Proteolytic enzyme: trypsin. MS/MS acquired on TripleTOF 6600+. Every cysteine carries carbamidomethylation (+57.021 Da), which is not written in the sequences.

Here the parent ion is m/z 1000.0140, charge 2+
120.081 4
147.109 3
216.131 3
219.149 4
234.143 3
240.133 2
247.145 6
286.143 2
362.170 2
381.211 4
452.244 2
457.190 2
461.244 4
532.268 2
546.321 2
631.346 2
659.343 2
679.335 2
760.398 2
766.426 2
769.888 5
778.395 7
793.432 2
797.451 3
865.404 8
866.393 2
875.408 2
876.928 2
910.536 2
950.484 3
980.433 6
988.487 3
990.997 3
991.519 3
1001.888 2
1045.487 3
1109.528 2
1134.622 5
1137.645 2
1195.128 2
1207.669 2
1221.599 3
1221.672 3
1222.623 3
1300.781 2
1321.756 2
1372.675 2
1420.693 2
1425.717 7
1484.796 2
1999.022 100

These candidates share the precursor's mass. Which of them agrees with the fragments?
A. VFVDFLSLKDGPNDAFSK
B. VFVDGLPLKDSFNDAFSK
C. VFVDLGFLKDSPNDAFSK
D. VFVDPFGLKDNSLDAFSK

VFVDLGFLKDSPNDAFSK, candidate C.

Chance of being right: 99%
Ions assigned: F immonium at 120.081, y2-H2O at 216.131, a2 at 219.149, y2 at 234.143, b2 at 247.145, int FVD at 362.170, y3 at 381.211, y4 at 452.244, b4 at 461.244, b6 at 631.346, b7-H2O at 760.398, y14^2+ at 769.888, y8 at 865.404, y16^2+ at 876.928, y17^2+ at 950.484, y9 at 980.433, p-H2O^2+ at 990.997, b10 at 1134.622, y11 at 1221.599, b11 at 1221.672, y13 at 1425.717, p at 1999.022